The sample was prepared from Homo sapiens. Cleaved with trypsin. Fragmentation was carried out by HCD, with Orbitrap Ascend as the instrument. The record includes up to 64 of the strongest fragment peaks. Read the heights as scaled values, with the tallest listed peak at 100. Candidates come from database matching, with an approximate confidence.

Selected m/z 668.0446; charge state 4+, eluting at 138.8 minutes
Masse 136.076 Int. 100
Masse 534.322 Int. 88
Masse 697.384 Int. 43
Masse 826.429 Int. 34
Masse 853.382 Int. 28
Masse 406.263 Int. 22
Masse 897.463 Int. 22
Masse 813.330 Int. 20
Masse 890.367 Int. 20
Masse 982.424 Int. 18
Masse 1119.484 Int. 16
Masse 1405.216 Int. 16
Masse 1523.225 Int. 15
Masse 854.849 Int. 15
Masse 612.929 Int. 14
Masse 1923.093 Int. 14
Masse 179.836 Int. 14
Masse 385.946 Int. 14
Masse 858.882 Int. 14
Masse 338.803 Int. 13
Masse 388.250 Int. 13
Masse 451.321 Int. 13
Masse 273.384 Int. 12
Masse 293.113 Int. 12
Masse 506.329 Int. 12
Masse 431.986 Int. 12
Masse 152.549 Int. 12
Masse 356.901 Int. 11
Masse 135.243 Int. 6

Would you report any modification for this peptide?
Yes, this peptide has a TMTpro tag on the N-terminus, oxidation on M6 and oxidation on M11.

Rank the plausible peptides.
[TMTpro]-TQYEAM[Oxidation]ASSNM[Oxidation]HEAEEWYR
How sure: 99%
Runners-up: none in contention

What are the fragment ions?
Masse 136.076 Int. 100 imm(Y)
Masse 534.322 Int. 88 b2
Masse 697.384 Int. 43 b3
Masse 826.429 Int. 34 b4
Masse 853.382 Int. 28 y6
Masse 406.263 Int. 22 b1
Masse 897.463 Int. 22 b5
Masse 813.330 Int. 20 y13(2+)
Masse 890.367 Int. 20 ?
Masse 982.424 Int. 18 y7
Masse 1119.484 Int. 16 y8
Masse 1405.216 Int. 16 ?
Masse 1523.225 Int. 15 ?
Masse 854.849 Int. 15 ?
Masse 612.929 Int. 14 ?
Masse 1923.093 Int. 14 ?
Masse 179.836 Int. 14 ?
Masse 385.946 Int. 14 ?
Masse 858.882 Int. 14 ?
Masse 338.803 Int. 13 ?
Masse 388.250 Int. 13 ?
Masse 451.321 Int. 13 ?
Masse 273.384 Int. 12 ?
Masse 293.113 Int. 12 int YE
Masse 506.329 Int. 12 a2
Masse 431.986 Int. 12 ?
Masse 152.549 Int. 12 ?
Masse 356.901 Int. 11 ?
Masse 135.243 Int. 6 ?

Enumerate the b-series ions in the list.
b1, b2, b3, b4 and b5.

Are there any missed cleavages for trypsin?
Zero.